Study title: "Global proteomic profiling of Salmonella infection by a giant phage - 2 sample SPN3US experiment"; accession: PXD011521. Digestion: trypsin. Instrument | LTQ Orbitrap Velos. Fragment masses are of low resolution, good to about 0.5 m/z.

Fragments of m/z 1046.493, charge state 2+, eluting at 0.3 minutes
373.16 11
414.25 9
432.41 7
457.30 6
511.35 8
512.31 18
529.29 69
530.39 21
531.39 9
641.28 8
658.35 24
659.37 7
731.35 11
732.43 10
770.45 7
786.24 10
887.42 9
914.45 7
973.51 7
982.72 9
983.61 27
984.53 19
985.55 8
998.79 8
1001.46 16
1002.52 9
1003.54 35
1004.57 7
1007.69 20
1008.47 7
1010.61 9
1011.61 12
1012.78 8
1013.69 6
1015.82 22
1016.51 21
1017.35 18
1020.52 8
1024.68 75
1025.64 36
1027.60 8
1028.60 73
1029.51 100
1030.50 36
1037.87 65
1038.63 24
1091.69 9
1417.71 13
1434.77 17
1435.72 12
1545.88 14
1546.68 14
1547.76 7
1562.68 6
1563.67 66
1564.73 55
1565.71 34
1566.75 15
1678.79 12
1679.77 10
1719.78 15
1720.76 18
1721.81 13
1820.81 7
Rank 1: REKDEQQSSATTATGETPR
Assignment confidence: high
PTMs: none
Formula: C82H138N28O36
Matched intensity: 44%
Order taken from the database: R1-K3, S9-T12, A13-E16, P18-R19
Peak labels: 373.16 (y3), 414.25 (b3), 511.35 (b4-H2O), 512.31 (b4-NH3), 529.29 (b4), 530.39 (b4 13C), 641.28 (b5-NH3), 658.35 (b5), 659.37 (b5 13C), 731.35 (y7), 786.24 (b6), 914.45 (b7), 973.51 (a8), 983.61 (b8-H2O), 1001.46 (b8), 1002.52 (b8 13C), 1037.87 (precursor-H2O++), 1091.69 (y11), 1417.71 (y14-NH3), 1434.77 (y14), 1435.72 (y14 13C), 1562.68 (a15), 1563.67 (y15), 1564.73 (y15 13C), 1678.79 (y16), 1679.77 (y16 13C), 1719.78 (b16), 1720.76 (b16 13C), 1820.81 (b17)